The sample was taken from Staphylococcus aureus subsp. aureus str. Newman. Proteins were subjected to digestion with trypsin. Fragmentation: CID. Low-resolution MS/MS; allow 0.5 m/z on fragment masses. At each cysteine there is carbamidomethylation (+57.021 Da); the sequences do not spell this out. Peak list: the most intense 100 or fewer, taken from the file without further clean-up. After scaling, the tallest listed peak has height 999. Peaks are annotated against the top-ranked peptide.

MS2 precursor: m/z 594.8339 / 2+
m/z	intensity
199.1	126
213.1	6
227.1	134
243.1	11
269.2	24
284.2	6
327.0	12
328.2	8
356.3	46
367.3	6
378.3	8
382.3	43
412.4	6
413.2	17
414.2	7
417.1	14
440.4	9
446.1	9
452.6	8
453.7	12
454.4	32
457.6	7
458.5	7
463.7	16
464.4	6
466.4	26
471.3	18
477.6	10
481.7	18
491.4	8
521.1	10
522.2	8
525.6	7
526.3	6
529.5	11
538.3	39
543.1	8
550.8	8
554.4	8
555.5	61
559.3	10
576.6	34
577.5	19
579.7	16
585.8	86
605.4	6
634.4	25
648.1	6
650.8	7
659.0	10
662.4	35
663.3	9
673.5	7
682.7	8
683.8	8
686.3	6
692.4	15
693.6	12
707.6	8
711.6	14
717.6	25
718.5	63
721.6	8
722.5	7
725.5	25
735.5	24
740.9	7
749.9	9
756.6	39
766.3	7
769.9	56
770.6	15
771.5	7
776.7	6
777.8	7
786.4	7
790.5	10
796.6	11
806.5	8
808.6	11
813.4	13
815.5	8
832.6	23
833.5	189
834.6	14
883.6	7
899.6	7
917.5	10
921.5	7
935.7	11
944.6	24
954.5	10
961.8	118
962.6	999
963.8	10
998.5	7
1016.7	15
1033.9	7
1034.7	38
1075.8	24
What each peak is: 962.6 (y8), 833.5 (y7), 227.1 (b2), 199.1 (a2), 585.8 (precursor-H2O²⁺), 718.5 (y6), 555.5 (y5), 356.3 (b3), 1034.7 (b9), 454.4 (y4), 634.4 (b5), 735.5 (b6), 269.2 (y5-H2O²⁺), 944.6 (y8-H2O), 834.6 (y7 M+1), 963.8 (y8 M+1)
Sequences that fit: {"LIEDYTSLVK[Label:13C(6)15N(2)]": "secure"}
Chemical formula: C48[13C]6H89N9[15N]2O18
Explained intensity: 62%
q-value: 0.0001